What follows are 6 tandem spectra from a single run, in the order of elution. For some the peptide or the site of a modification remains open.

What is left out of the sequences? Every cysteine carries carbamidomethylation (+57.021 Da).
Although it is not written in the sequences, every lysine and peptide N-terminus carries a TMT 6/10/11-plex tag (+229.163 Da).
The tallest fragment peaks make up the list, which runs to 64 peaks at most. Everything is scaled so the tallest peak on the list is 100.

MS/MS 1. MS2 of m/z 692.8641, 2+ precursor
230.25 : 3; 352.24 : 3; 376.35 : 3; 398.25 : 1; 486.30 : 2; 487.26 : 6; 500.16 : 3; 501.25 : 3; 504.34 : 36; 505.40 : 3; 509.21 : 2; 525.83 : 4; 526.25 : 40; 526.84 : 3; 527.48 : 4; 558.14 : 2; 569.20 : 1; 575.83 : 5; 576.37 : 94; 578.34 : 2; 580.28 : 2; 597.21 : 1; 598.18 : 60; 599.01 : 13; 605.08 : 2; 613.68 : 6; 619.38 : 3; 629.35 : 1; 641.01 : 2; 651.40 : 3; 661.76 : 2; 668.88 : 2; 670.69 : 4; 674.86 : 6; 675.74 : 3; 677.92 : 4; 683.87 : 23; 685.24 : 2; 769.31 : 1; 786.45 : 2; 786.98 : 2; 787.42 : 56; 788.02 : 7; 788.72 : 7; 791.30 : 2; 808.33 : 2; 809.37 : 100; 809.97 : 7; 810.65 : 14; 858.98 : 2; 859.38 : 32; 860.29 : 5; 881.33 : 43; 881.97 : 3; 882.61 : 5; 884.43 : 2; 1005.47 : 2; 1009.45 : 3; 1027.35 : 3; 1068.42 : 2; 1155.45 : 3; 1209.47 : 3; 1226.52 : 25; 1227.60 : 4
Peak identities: 504.34 = y2, 619.38 = y3, 787.42 = y5, 598.18 = b4, 881.33 = b7, 1009.45 = b8, 486.30 = y2-H2O, 487.26 = y2-NH3, 683.87 = parent-H2O++, 505.40 = y2 iso1, 599.01 = b4 iso1
Leading candidate: SSGDPADQK plus a sodium ion in place of a proton (+21.982 Da), site not determined (prob. 0.90)
Species: Escherichia coli

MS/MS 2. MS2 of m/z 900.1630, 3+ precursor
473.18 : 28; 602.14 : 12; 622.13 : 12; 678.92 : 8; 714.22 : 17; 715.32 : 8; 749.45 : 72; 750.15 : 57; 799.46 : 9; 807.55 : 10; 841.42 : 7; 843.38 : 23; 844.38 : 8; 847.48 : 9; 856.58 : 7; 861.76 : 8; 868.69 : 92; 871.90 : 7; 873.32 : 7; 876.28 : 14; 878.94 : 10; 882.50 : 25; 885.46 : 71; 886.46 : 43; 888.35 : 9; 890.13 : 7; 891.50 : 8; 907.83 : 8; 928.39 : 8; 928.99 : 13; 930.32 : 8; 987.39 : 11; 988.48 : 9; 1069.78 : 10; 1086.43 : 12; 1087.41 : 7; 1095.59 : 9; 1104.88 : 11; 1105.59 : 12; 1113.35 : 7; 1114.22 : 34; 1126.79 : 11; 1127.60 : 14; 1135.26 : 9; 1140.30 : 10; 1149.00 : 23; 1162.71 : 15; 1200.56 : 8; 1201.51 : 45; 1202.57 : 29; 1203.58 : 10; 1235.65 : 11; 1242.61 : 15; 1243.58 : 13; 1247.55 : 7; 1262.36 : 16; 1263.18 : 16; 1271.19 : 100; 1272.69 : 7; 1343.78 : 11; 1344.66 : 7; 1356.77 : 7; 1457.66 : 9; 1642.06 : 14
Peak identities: 885.46 = y8, 1242.61 = y9, 749.45 = y12++, 856.58 = y14++, 928.99 = y16++, 1113.35 = y19++, 473.18 = b3, 602.14 = b4, 715.32 = b5, 843.38 = b6, 930.32 = b7, 987.39 = b8, 1086.43 = b9, 1201.51 = b10, 1272.69 = b11, 1149.00 = b19++, 847.48 = y14-H2O++, 714.22 = y11++ or y6-NH3, 844.38 = b6 iso1, 886.46 = y8 iso1, 988.48 = b8 iso1, 1087.41 = b9 iso1, 1202.57 = b10 iso1, 1243.58 = y9 iso1
Leading candidate: AGDQ[Deamidated]IQSGVDAAIKPGNTLPMR (prob. 0.85); alternatively AGDQIQ[Deamidated]SGVDAAIKPGNTLPMR (prob. 0.10)
The peaks do not settle the modification site.
Cleavages seen: 12 of 21 | Species: Escherichia coli

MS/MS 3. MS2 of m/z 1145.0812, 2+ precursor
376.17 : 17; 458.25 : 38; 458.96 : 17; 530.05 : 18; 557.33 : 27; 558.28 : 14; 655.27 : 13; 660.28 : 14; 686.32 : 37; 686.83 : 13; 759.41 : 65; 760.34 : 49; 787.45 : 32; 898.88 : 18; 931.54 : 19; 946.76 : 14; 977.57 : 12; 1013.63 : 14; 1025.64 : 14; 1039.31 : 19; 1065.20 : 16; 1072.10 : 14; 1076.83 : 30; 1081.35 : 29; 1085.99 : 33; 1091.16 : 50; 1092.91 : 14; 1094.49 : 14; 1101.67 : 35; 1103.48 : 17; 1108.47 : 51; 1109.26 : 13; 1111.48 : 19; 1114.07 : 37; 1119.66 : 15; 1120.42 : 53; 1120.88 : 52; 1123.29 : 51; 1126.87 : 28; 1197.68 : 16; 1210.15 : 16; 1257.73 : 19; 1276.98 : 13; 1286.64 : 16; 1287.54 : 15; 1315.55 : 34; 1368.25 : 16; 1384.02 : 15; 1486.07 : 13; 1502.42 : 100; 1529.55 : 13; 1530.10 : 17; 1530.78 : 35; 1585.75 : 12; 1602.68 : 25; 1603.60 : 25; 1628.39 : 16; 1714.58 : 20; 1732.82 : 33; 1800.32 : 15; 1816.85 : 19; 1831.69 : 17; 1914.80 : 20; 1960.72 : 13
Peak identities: 660.28 = y6, 759.41 = y7, 931.54 = y9, 1502.42 = y14, 1732.82 = y16, 1831.69 = y17, 1960.72 = y18, 458.25 = b2, 557.33 = b3, 686.32 = b4, 787.45 = b5, 1013.63 = b7, 1257.73 = b9, 1530.78 = b12, 1914.80 = b16, 1585.75 = y15-H2O
Leading candidate: VEVETPEEN[Deamidated]TGDVIGDLSR (prob. 0.95)
Cleavages seen: 11 of 18 | Species: Escherichia coli

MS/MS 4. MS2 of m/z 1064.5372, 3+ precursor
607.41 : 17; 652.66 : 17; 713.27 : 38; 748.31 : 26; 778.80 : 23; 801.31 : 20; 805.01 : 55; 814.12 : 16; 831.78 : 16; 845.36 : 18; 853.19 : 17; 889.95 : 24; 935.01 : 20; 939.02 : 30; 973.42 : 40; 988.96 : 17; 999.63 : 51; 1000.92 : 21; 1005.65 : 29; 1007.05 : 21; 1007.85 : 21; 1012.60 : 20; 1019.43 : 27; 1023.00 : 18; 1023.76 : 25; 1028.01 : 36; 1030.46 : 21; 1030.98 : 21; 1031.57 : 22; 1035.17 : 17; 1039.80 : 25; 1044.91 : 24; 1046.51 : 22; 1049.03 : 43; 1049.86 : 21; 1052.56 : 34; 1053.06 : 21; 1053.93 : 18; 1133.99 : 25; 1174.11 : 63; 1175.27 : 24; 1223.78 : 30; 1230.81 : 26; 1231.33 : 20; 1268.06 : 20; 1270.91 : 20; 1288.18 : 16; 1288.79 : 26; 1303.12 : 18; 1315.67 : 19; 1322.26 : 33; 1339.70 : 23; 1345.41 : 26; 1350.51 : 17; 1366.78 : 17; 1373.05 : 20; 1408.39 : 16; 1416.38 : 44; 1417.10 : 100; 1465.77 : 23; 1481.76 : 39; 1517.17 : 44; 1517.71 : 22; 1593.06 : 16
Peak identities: 973.42 = y9, 1030.46 = y10, 1288.18 = y23++, 1417.10 = y25++, 801.31 = b5, 748.31 = b11++, 805.01 = b12++, 999.63 = b15++, 1174.11 = b18++, 1230.81 = b19++, 1012.60 = y10-H2O
Leading candidate: EWAANRPELQALCTQYGELAQAGTQR isolated at M+1 (prob. 0.30); alternatively EWAANRPELQALCTQYGELAQ[Deamidated]AGTQR (prob. 0.20); alternatively EWAANRPELQALCTQYGELAQAGTQ[Deamidated]R (prob. 0.15)

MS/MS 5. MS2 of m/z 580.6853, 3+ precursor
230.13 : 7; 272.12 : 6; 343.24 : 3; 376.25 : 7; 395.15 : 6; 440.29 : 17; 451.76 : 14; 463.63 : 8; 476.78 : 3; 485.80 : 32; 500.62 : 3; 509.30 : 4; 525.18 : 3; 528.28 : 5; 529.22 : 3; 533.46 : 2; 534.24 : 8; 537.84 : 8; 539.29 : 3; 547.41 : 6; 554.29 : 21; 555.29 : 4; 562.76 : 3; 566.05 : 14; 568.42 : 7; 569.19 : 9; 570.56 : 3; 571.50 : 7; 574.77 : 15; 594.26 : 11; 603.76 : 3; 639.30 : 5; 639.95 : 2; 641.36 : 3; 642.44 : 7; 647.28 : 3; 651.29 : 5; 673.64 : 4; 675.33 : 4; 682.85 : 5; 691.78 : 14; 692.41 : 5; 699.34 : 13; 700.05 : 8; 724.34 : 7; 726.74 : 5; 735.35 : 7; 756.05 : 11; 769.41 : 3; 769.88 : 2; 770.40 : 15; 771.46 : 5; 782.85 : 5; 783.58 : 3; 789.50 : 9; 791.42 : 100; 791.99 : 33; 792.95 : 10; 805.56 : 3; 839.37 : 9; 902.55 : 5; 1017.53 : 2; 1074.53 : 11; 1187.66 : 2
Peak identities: 376.25 = y1, 534.24 = y3, 647.28 = y4, 642.44 = y10++, 699.34 = y11++, 343.24 = b1, 528.28 = b3, 641.36 = b4, 547.41 = b8++, 603.76 = b9++, 639.30 = b10++, 682.85 = b11++, 440.29 = b2-NH3, 574.77 = parent-H2O+++
Leading candidate: INALETVTIASK, carrying a sodium ion in place of a proton (+21.982 Da) at an undetermined site (prob. 0.90)
Species: Escherichia coli

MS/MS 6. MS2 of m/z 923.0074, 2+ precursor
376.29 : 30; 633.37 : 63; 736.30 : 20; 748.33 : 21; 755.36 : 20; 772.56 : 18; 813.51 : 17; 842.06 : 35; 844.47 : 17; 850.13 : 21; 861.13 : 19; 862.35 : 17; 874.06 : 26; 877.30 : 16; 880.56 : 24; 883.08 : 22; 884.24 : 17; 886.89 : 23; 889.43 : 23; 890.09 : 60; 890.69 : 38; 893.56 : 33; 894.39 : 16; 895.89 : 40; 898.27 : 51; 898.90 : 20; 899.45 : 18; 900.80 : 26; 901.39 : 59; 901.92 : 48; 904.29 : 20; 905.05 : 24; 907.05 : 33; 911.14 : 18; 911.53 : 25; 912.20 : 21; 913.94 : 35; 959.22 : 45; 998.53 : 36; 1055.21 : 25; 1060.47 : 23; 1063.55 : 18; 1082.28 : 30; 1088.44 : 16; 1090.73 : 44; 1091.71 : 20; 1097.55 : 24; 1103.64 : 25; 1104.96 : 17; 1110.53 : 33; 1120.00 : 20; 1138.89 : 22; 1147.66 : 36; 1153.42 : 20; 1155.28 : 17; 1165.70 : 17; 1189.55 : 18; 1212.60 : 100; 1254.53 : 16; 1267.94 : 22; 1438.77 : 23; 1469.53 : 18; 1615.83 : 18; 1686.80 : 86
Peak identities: 376.29 = y1, 633.37 = y3, 748.33 = y4, 1090.73 = y8, 755.36 = b5, 998.53 = b8, 1097.55 = b9, 1212.60 = b10, 913.94 = parent-H2O++, 1091.71 = y8 iso1
Leading candidate: GFSAYSGVVDWAK (prob. 0.99)
Cleavages seen: 5 of 12 | Species: Escherichia coli

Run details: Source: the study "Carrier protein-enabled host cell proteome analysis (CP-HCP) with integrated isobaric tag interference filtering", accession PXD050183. The sample is from Escherichia coli. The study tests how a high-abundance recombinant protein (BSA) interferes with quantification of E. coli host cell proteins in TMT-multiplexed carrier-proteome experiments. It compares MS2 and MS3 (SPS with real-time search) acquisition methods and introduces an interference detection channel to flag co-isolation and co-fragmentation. DH5-alpha E. coli grown in LB, lysed, trypsin-digested, TMT-labelled and multiplexed with varying carrier proteome and BSA; analysed on Orbitrap Fusion by data-dependent MS2 or SPS-MS3 with real-time search. The enzyme used for digestion was trypsin. The measurements used Orbitrap Fusion as the mass spectrometer and CID for fragmentation. Expect fragment mass errors of up to 0.5 m/z.